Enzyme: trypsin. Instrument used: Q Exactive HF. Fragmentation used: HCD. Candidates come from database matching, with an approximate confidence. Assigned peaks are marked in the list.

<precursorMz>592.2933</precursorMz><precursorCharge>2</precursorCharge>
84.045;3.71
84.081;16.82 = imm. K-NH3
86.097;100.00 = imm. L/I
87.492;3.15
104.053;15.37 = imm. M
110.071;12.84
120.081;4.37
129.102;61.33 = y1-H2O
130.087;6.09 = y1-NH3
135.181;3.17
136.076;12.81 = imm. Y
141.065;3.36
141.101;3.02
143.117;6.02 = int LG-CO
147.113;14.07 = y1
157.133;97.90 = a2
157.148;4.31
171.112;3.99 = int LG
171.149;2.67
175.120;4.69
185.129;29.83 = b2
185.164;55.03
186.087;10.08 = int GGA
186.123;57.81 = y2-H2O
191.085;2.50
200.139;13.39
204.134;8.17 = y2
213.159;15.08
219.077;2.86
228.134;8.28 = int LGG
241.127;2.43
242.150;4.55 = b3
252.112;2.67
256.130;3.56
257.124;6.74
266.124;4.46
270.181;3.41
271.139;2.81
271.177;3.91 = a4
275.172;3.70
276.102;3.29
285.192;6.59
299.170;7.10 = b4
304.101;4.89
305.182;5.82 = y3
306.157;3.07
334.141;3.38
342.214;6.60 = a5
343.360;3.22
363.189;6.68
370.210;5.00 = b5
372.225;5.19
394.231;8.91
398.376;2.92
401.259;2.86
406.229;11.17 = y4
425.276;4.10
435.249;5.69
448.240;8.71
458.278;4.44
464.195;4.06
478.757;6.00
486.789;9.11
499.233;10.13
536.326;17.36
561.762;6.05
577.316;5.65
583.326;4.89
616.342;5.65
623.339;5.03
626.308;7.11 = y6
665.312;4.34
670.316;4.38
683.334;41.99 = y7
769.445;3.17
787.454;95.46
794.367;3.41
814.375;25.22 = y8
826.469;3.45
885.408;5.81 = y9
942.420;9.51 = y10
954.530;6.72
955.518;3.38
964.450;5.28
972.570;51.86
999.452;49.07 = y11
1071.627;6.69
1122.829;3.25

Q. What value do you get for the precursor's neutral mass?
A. Result 1182.572 Da; calc: (m/z − 1.00728) × 2.

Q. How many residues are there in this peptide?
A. Residue count: 13.

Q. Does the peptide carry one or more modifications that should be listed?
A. No, nothing to report.

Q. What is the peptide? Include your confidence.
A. ALGGAMGGYTTGK, probability 0.99

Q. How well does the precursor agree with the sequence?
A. +1.5 ppm, based on a calculated m/z of 592.2924.

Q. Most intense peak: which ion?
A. The ion at m/z 86.097 is imm. L/I, corresponding to the immonium ion of leucine or isoleucine.

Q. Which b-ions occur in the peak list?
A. b2, b3, b4 and b5.

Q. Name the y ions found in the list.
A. y1, y2, y3, y4, y6, y7, y8, y9, y10 and y11.